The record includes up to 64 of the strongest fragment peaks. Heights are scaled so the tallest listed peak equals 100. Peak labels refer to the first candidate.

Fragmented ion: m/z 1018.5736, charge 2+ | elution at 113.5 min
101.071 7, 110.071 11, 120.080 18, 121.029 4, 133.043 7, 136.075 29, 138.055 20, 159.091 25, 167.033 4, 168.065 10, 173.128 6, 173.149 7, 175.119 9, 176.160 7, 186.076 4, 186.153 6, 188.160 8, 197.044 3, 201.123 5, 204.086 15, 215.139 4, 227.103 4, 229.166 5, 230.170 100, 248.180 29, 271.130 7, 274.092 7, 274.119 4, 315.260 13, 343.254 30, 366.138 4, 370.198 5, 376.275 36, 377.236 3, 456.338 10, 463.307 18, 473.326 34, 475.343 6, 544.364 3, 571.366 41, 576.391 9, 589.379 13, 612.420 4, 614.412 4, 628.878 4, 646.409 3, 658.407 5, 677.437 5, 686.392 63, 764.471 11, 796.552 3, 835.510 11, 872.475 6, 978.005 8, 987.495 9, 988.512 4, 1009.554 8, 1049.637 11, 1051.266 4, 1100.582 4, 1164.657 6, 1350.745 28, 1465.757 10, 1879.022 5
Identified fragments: 376.28 is y1 +K[TMT6plex]; 463.31 is y2 +S; 576.39 is y3 +L; 677.44 is y4 +T; 764.47 is y5 +S; 835.51 is y6 +A; 1049.64 is y8 +TL; 1164.66 is y9 +D; 1350.75 is y10 +W; 1465.76 is y11 +N[Deamidated]; 343.25 is b1 +[TMT6plex]-L; 456.34 is b2 +L; 571.37 is b3 +D; 686.39 is b4 +N[Deamidated]; 872.48 is b5 +W; 987.50 is b6 +D; 315.26 is a1; 1009.55 is prec-H2O++; 173.13 is int. LS-CO; 201.12 is int. LS; 215.14 is int. TL; 159.09 is W immonium; 230.17 is intact tag
Possible sequences:
- [TMT6plex]-LLDN[Deamidated]WDTLASTLSK[TMT6plex] - 98%
Elemental formula: C86[13C]8H152N18[15N]2O29
Monoisotopic mass: 2035.1243 Da
Mass error: +4.1 ppm
From protein: Apolipoprotein A-I (APOA1, P15497)
Precursor neutral mass: 2035.133 Da
Order not fixed by the main ion series: T7-L8

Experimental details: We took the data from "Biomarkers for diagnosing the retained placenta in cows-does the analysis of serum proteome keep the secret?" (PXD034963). Species of origin: Bos taurus. The sample: material: serum; time: 12-24 h after calving; mixed groups: retained placenta and physiologic puerperium samples plus pooled internal standard. Digested with trypsin. Mass spectrometer: Q Exactive.